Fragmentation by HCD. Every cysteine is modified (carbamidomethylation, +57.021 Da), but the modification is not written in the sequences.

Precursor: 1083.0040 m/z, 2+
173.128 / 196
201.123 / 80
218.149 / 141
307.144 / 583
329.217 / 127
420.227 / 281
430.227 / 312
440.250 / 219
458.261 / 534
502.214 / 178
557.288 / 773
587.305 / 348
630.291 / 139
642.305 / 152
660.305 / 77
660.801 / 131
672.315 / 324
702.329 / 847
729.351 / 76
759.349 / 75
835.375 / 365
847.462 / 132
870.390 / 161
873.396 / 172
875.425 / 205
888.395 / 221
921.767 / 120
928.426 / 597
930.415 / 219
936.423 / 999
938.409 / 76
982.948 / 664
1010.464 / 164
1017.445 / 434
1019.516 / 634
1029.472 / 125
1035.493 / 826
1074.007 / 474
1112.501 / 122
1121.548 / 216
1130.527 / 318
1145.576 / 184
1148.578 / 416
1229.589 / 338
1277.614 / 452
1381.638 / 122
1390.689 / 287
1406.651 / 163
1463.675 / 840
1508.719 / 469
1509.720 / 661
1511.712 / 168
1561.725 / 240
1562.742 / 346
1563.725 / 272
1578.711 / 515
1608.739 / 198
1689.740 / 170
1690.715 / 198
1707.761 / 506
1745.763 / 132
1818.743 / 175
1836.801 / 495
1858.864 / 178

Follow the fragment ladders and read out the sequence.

Taking the precursor at m/z 1083.0040 with its charge of 2+, we get a neutral mass of 2163.993 Da.

y series read C-terminus first; origin at water plus a proton (19.018):
y2 307.144: +288.126 = a gap that could be C(+57.02) + K
y3 420.227: +113.083 = L/I
y4 557.288: +137.061 = H
y5 672.315: +115.027 = D
y6 835.375: +163.060 = Y
y7 936.423: +101.048 = T
y8 1035.493: +99.070 = V
y9 1148.578: +113.085 = L/I
y10 1277.614: +129.036 = E
y11 1406.651: +129.037 = E
y12 1463.675: +57.024 = G
y13 1578.711: +115.036 = D
y14 1707.761: +129.050 = E
y15 1836.801: +129.040 = E
The whole peptide (MH+) lies 328.20 above the last y ion, matching residues left unassigned

The b ions, taken from the N-terminus, build up from a proton (1.007):
b2 201.123: +200.116 = a gap that could be L/I + S, or T + V
b3 329.217: +128.094 = K
b4 458.261: +129.044 = E
b5 587.305: +129.044 = E
b6 702.329: +115.024 = D
b7 759.349: +57.020 = G
b8 888.395: +129.046 = E
b9 1017.445: +129.050 = E
b10 1130.527: +113.082 = L/I
b11 1229.589: +99.062 = V
b(n) 1608.739: +379.150 = residues left unassigned
b(n) 1858.864: +250.125 = a gap that could be H + L/I
Step from the last b ion to MH+ less water: 288.13 = a gap that could be C(+57.02) + K

Combined: [gap 200.116]KEEDGEELVTYDHL[gap 288.126]. These steps give only the mass of each gap. L = Leu or Ile.

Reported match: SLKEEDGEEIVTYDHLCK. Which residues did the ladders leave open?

The gap of 200.116 is SL, calculated 200.116.
The gap of 288.126 is C[+57.0215]K, calculated 288.126.
Peptide mass: 2163.999 Da (calculated).

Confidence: very high
Peak annotations: 936.423 y7, 702.329 b6, 1463.675 y12, 1035.493 y8, 557.288 y4, 982.948 y16(2+), 307.144 y2, 458.261 b4, 1578.711 y13, 1707.761 y14, 1836.801 y15, 1074.007 p-18(2+), 1277.614 y10, 1017.445 b9, 1148.578 y9, 835.375 y6, 587.305 b5, 1229.589 b11, 672.315 y5, 1130.527 b10, 420.227 y3, 888.395 b8, 440.250 b4-18, 1608.739 b14, 1690.715 y14-17, 173.128 a2, 502.214 int KEED, 1858.864 b16, 873.396 b15(2+), 1689.740 y14-18, 1406.651 y11, 870.390 b8-18, 1745.763 b15, 329.217 b3, 1112.501 b10-18, 201.123 b2, 759.349 b7